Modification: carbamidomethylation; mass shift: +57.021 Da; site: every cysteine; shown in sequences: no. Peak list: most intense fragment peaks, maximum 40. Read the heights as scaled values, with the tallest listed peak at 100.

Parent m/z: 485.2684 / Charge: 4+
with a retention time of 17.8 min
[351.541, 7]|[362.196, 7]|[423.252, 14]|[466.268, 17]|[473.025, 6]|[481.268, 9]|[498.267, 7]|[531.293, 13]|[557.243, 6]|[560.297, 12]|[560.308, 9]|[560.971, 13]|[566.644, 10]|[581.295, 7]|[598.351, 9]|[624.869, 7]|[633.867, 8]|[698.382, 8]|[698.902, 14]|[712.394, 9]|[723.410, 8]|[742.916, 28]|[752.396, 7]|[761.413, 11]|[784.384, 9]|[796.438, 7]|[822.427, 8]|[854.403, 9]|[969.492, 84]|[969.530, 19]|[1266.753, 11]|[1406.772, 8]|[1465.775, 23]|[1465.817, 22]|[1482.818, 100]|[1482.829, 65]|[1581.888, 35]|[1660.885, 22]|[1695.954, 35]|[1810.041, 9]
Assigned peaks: 598.351 -> y9++ | 1266.753 -> y10 +A | 633.867 -> y10++ | 698.382 -> y11++ +E | 1482.818 -> y12 +S | 1581.888 -> y13 +V | 1695.954 -> y14 +N | 796.438 -> y6-H2O | 624.869 -> y10-H2O++ | 1465.775 -> y12-NH3 | 969.530 -> precursor++
Matches:
1) ELNVSEAKPREEKPRR, 0.90
Mods: none
Theoretical neutral mass: 1937.0443 Da
Precursor mass error: +0.1 ppm
Share of listed intensity explained: 37%
Species: Chryseobacterium nematophagum
Neutral mass: 1937.044 Da
Stretches of unproven order: E1-L2, K8-R16

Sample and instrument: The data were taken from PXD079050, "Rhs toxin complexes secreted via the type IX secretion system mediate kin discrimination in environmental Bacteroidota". Derived from Chryseobacterium nematophagum. Sample conditions: material: culture supernatant (secreted proteins); time: overnight culture; extract: TCA precipitation. Digest: trypsin. The experiment used timsTOF HT as its mass spectrometer.